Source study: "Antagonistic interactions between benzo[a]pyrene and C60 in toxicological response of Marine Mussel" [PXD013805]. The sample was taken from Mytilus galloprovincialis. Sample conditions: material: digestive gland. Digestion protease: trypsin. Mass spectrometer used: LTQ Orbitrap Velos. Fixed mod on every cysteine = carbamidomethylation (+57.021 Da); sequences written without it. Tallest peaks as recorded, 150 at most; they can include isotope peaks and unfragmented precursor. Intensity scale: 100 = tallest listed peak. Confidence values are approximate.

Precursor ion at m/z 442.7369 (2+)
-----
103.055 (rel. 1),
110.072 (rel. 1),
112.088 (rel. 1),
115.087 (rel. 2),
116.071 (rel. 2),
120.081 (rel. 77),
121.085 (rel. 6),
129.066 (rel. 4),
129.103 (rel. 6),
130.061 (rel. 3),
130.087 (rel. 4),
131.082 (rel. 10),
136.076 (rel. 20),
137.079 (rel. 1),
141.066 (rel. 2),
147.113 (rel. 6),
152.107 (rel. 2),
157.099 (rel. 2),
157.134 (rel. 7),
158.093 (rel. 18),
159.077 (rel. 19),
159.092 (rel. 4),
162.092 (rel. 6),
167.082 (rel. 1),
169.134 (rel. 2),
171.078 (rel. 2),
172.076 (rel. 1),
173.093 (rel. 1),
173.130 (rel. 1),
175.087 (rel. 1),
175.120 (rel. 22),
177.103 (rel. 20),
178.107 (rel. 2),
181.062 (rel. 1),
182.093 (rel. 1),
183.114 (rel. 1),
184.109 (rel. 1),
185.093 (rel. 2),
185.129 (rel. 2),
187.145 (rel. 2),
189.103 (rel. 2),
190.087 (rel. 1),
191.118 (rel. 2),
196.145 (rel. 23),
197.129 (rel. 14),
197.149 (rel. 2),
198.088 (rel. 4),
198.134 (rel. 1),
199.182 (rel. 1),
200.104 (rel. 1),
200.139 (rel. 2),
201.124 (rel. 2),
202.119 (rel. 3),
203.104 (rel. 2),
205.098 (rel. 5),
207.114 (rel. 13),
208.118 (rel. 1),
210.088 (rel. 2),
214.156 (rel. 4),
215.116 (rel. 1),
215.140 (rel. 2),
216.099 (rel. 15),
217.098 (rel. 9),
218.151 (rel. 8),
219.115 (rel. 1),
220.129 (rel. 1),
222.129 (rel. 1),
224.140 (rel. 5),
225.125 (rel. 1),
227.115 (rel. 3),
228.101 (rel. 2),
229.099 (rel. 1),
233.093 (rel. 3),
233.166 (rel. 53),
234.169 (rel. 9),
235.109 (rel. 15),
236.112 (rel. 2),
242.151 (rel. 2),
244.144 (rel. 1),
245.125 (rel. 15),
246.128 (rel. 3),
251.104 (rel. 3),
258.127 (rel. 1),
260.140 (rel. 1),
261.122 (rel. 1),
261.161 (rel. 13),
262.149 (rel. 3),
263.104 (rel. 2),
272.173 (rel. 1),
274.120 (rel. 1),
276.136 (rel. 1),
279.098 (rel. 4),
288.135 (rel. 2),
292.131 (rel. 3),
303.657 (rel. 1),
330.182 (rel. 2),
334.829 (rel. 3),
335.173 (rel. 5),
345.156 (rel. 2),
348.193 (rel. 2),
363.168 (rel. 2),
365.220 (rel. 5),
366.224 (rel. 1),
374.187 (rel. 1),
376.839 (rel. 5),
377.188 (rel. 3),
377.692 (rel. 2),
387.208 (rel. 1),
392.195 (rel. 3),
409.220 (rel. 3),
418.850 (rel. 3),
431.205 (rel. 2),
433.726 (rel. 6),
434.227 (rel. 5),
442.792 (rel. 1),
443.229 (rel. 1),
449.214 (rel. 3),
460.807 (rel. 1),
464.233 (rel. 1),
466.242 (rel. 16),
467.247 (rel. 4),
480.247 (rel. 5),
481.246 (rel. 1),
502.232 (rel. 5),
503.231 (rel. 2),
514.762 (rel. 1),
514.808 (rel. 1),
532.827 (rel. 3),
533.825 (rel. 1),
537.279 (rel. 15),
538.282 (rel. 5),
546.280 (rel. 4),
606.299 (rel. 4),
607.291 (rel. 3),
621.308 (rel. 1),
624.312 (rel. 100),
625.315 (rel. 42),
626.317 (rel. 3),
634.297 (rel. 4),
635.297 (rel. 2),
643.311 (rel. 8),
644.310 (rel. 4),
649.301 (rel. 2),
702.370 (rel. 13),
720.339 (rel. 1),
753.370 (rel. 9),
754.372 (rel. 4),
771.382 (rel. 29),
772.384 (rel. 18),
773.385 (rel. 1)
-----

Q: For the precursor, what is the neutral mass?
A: That works out to 883.459 Da: (m/z − 1.00728) × 2.

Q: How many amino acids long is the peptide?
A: Length: 8 residues.

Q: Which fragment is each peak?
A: y1 (175.120) | y2 (262.149) | y3 (409.220) | y4 (466.242) | y5 (537.279) | y6 (624.312) | y7 (771.382) | b2 (261.161) | b3 (348.193) | y1-NH3 (158.093) | y2-H2O (244.144) | y2-NH3 (245.125) | y3-NH3 (392.195) | y4-NH3 (449.214) | y5-H2O++ (260.140) | y6-H2O (606.299) | y6-NH3 (607.291) | y6-H2O++ (303.657) | y7-H2O (753.370) | y7-H2O++ (377.188) | b3-H2O (330.182) | a2 (233.166) | precursor-H2O++ (433.726) | int. AG (129.066) | int. SA-CO (131.082) | int. SA-H2O (141.066) | int. SA (159.077) | int. GF-CO (177.103) | int. SAG-H2O (198.088) | int. GF (205.098) | int. FS-CO (207.114) | int. SAG (216.099) | int. FS-H2O (217.098) | int. FS (235.109) | int. GFS-H2O (274.120) | int. AGF (276.136) | int. GFS (292.131) | int. FSAG (363.168) | imm(R-NH3) (112.088) | imm(F) (120.081) | imm(F) iso1 (121.085) | int. GF-CO iso1 (178.107) | int. FS-CO iso1 (208.118) | a2 iso1 (234.169) | int. FS iso1 (236.112) | y2-NH3 iso1 (246.128) | y7-H2O++ iso1 (377.692) | precursor-H2O++ iso1 (434.227) | y4 iso1 (467.247) | y5 iso1 (538.282) | y6 iso1 (625.315) | y6 iso2 (626.317) | y7-H2O iso1 (754.372) | y7 iso1 (772.384) | y7 iso2 (773.385)

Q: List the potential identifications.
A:
- IFSAGFSR (prob. 99%)

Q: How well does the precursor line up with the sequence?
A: Calculated m/z 442.7349 implies an error of +4.6 ppm.

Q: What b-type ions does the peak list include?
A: b2 and b3.

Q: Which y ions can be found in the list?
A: y1, y2, y3, y4, y5, y6 and y7.

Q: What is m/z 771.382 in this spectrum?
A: The peak at m/z 771.382 is the ion y7, which here means the last 7 residues (FSAGFSR), charge 1+.